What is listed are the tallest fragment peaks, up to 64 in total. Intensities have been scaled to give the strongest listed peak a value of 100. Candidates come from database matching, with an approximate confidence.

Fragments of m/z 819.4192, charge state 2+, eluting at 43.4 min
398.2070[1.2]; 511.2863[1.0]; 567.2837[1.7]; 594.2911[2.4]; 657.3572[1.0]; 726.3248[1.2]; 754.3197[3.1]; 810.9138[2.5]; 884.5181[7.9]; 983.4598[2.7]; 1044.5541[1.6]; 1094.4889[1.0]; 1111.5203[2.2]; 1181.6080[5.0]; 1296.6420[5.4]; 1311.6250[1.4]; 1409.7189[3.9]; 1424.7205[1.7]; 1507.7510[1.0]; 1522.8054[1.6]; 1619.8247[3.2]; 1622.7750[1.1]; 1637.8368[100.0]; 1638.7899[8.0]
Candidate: DIIDHC(+57.02)PSLEIIGR (90%)
Elemental formula: C70H116N20O23S
Monoisotopic mass: 1636.8243 Da
Error: -0.3 ppm
Bonds covered: 6 of 13
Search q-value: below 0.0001
Neutral mass: 1636.824 Da
What each peak is:
y8: 884.5181
y9: 1044.5541
y10: 1181.6080
y11: 1296.6420
y12: 1409.7189
y13: 1522.8054
b5: 594.2911
b6: 754.3197
a6: 726.3248
p-NH3++: 810.9138
p: 1637.8368

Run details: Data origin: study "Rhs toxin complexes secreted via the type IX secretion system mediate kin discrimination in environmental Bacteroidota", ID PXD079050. The sample comes from Chryseobacterium nematophagum. Sample details: material: culture supernatant (secreted proteins); time: overnight culture; extract: TCA precipitation. The digest was prepared with trypsin. The spectra were recorded on timsTOF HT.